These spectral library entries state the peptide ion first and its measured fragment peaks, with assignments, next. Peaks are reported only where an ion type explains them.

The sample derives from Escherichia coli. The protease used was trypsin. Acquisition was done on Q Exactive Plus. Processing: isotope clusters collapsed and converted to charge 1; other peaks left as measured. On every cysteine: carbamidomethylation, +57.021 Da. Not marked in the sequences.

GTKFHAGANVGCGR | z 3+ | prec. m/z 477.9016
[110.072, 31] (immonium H)
[131.081, 4] (a2+)
[159.075, 6] (b2+)
[175.119, 6] (y1+)
[286.153, 8] (b5++)
[321.671, 5] (b6++)
[392.169, 7] (y3+)
[442.721, 7] (b9++)
[449.193, 100] (y4+)
[472.227, 8] (p-NH3+++)
[548.260, 21] (y5+)
[571.297, 5] (b5+)
[662.302, 18] (y6+)
[773.330, 5] (y8-NH3+)
[790.356, 17] (y8+)
[861.393, 5] (y9+)
[884.437, 8] (b9+)
[1273.624, 11] (y12+)
Estimated confidence: 99%

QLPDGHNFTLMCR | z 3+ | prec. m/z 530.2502
[110.072, 11] (immonium H)
[120.081, 55] (immonium F)
[175.119, 8] (y1+)
[214.155, 51] (a2+)
[224.138, 7] (b2-H2O+)
[242.150, 10] (b2+)
[315.654, 5] (b6-H2O++)
[449.869, 10] (y11+++)
[466.193, 6] (y3+)
[579.275, 19] (y4+)
[625.772, 6] (y10++)
[680.320, 24] (y5+)
[827.389, 15] (y6+)
[941.428, 12] (y7+)
[1330.577, 13] (y11-NH3+)
[1347.588, 100] (y11+)
Estimated confidence: 99%